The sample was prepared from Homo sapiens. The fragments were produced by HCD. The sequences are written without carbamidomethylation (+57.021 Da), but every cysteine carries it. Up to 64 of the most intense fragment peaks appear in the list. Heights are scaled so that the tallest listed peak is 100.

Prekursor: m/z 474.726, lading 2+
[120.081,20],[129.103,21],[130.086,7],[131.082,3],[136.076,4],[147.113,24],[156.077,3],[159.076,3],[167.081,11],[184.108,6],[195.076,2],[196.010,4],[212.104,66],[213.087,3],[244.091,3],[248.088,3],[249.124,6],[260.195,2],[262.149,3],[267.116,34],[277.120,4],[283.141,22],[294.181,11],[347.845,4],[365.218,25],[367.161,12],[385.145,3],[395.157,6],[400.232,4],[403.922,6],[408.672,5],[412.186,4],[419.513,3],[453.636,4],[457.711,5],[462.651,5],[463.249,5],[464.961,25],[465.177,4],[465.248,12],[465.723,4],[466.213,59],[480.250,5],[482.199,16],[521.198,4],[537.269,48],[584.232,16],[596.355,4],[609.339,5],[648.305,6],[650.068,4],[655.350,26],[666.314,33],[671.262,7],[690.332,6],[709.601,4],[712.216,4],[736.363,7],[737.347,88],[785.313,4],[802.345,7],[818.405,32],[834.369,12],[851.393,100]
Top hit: PNAQ(deam)GDAFK - 99%
Modified residues: deamidation on Q4 | Share of listed intensity explained: 67% | Backbone bonds with an ion: 8 of 8 | Source protein: U1 small nuclear ribonucleoprotein 70 kDa (SNRNP70, P08621) | Position in protein: 95-103 | Organism: Homo sapiens | Measured neutral mass: 947.437 Da
Ions assigned: y1 147.113, y2 294.181, y3 365.218, y4 480.250, y5 537.269, y6 666.314, y7 737.347, y8 851.393, b2 212.104, b3 283.141, b4 412.186, b6 584.232, b8 802.345, y1-H2O 129.103, y1-NH3 130.086, y6-H2O 648.305, y8-NH3 834.369, b2-NH3 195.076, b4-NH3 395.157, b8-NH3 785.313, a2 184.108, prec-H2O 2+ 465.723, prec-NH3 2+ 466.213, GDA internal 244.091, imm F 120.081